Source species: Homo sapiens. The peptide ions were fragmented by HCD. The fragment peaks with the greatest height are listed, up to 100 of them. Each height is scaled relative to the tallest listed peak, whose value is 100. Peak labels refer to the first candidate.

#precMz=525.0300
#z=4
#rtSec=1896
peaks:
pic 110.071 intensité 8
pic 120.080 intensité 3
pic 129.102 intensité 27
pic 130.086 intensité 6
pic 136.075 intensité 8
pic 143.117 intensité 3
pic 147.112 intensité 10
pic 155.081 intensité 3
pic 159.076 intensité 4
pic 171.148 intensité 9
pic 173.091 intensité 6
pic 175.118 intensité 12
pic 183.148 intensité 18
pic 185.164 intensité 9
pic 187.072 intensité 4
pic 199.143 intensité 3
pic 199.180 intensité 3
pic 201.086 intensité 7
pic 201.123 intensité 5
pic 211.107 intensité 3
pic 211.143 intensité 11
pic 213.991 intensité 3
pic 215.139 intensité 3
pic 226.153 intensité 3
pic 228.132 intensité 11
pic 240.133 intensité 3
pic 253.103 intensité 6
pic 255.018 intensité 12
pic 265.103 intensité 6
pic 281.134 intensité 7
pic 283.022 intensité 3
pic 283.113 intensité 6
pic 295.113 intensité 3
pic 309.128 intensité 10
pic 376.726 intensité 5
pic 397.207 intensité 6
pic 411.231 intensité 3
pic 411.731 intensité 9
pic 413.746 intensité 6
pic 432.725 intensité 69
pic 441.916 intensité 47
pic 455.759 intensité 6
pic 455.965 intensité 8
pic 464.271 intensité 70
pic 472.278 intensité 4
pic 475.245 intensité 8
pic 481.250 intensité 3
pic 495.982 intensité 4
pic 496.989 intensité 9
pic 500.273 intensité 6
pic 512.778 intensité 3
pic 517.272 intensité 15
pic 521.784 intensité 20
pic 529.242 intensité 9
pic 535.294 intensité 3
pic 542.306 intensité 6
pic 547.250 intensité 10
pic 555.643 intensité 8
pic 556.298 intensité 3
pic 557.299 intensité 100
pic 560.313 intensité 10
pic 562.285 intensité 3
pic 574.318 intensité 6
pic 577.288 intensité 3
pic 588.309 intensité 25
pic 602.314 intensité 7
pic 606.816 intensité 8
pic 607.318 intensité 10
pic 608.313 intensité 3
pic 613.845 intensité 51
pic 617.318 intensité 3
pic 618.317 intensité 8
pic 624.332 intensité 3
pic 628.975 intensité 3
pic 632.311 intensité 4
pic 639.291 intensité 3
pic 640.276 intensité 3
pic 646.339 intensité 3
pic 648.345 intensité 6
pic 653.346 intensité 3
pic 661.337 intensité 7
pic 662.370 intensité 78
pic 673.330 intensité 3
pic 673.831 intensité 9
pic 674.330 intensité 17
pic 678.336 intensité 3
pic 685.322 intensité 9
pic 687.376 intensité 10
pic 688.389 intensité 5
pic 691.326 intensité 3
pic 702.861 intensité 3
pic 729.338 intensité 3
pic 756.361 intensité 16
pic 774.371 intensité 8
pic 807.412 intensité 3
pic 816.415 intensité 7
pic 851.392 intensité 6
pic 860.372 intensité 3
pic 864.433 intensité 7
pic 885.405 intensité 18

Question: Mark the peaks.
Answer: 175.118 (y1) | 413.746 (y7^2+) | 464.271 (y8^2+) | 521.784 (y9^2+) | 557.299 (y10^2+) | 613.845 (y11^2+) | 662.370 (y12^2+) | 441.916 (y12^3+) | 500.273 (y18^4+) | 228.132 (b2) | 673.330 (b6) | 774.371 (b7) | 455.759 (y8-17^2+) | 512.778 (y9-18^2+) | 211.107 (b2-17) | 756.361 (b7-18) | 159.076 (internal GT) | 183.148 (internal PL-28) | 187.072 (internal AD) | 201.123 (internal VT) | 211.143 (internal PL) | 397.207 (internal PLAD)

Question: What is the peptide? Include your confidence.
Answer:
- [Acetyl]-GKKEMGTPLADTPTRPVTR [almost certain, 98%]